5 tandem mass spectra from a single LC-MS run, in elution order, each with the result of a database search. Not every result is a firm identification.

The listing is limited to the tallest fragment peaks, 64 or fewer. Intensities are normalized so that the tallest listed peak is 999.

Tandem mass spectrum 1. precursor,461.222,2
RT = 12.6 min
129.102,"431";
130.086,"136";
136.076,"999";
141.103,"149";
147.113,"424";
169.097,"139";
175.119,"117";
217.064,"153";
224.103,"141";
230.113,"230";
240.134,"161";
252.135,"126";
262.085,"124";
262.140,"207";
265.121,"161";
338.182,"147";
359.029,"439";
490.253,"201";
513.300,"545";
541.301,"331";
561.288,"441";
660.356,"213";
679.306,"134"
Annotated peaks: 129.102 = y1-18, 130.086 = y1-17, 147.113 = y1, 262.085 = b2, 262.140 = y2, 490.253 = y4, 561.288 = y5, 660.356 = y6
Leading candidate: M(ox)NVAEVDK, very high, 99%
PTMs: oxidation on M1 | Formula: C37H64N10O15S | Bonds covered: 5 of 7 | Measured neutral mass: 920.429 Da | Peptide ends: one end was not made by the enzyme

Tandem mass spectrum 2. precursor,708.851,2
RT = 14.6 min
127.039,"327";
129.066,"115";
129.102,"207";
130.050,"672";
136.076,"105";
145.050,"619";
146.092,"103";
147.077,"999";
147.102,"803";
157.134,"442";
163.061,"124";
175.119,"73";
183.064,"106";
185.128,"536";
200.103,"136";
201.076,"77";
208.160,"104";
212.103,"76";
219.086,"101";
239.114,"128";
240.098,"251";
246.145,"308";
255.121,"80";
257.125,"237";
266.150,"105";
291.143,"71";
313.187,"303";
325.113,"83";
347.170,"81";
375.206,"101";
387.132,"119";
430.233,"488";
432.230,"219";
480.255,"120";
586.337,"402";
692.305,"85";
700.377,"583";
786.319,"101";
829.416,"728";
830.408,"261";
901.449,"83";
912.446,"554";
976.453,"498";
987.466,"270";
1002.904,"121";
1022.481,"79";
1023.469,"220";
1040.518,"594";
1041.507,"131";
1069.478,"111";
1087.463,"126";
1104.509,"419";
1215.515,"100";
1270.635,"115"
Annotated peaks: 129.066 = y1-18, 130.050 = y1-17, 147.077 = y1, 157.134 = a2, 185.128 = b2, 200.103 = int(AQ), 246.145 = y2, 257.125 = int(QQ), 313.187 = b3, 430.233 = y4, 586.337 = y5, 700.377 = y6, 829.416 = y7, 976.453 = y8, 987.466 = b8, 1040.518 = y9-64, 1104.509 = y9, 1270.635 = b11
Leading candidate: LAQQM(ox)ENRPSVQ, very high, 99%
PTMs: oxidation on M5 | Formula: C57H97N19O21S | Bonds covered: 9 of 11 | Measured neutral mass: 1415.687 Da | Peptide ends: one end was not made by the enzyme

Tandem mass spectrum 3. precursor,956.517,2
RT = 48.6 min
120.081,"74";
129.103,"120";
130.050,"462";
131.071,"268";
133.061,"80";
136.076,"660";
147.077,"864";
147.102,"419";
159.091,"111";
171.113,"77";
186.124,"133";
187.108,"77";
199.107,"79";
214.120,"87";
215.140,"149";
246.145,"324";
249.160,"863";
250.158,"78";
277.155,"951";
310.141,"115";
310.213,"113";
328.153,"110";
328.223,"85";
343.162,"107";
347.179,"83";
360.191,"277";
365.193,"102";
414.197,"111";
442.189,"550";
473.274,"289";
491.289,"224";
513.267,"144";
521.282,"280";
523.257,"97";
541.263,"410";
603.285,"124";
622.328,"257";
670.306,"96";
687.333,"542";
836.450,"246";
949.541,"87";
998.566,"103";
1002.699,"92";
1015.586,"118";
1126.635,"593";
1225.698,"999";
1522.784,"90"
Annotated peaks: 130.050 = y1-17, 136.076 = imm. Y, 147.077 = y1, 171.113 = int(PT-28), 186.124 = int(NV-28), 199.107 = int(PT), 214.120 = int(NV), 215.140 = int(IT), 246.145 = y2, 249.160 = a2, 277.155 = b2, 310.141 = int(PTE-18), 310.213 = int(ITL-18), 328.153 = int(PTE), 328.223 = int(ITL), 343.162 = y3-17, 360.191 = y3, 365.193 = int(VHQ), 473.274 = b4-18, 491.289 = b4, 541.263 = int(PTENV), 670.306 = y6-17, 687.333 = y6, 998.566 = b9, 1126.635 = b10, 1225.698 = b11, 1522.784 = y14
Leading candidate: IYITLTGVHQVPTENVQ, very high, 99%
PTMs: none | Formula: C86H138N22O27 | Bonds covered: 9 of 16 | Measured neutral mass: 1911.019 Da | Peptide ends: one end was not made by the enzyme

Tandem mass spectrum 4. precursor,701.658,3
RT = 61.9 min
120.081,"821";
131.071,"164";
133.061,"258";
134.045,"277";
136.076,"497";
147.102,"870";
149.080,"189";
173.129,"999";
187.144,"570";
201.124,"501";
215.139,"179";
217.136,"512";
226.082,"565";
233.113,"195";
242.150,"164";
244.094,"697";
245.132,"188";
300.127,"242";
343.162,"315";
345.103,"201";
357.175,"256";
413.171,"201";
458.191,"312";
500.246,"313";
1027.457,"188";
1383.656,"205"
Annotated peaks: 134.045 = y1, 173.129 = a2, 201.124 = b2, 233.113 = y2, 343.162 = int(NEV), 357.175 = int(LQD), 458.191 = y4-18, 500.246 = b5, 1027.457 = b10, 1383.656 = b13
Leading candidate: SLGQNPTEAELQDMINEVD, high, 90%
PTMs: none | Formula: C86H139N23O36S | Bonds covered: 6 of 18 | Measured neutral mass: 2101.952 Da | Peptide ends: one end was not made by the enzyme

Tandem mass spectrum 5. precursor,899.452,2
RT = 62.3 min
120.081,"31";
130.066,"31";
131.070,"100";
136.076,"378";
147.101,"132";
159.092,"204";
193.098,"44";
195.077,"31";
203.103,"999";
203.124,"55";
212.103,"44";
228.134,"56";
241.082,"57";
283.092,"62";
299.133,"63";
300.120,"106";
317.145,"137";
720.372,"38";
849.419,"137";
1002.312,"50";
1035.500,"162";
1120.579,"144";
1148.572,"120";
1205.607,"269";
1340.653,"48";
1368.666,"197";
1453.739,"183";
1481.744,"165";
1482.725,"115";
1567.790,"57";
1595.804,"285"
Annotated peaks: 120.081 = imm. F, 203.124 = a2, 1205.607 = b10, 1453.739 = y12, 1567.790 = y13
Leading candidate: MVNFTVDQ(deam)IRAIM(ox)DK, very low, 35%; else other, moderate, 65%
Measured neutral mass: 1796.889 Da

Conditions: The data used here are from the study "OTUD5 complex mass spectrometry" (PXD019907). Sample organism: Homo sapiens. Sample details: strain: Hep3B; material: nuclear extract; genotype: stable Flag-OTUD5 overexpression; treatment: bait: Flag-OTUD5; medium: DMEM with 10% FBS; extract: anti-Flag M2 immunoprecipitation. The digest was prepared with trypsin. The mass spectrometer used was Q Exactive HF, with HCD as the fragmentation method.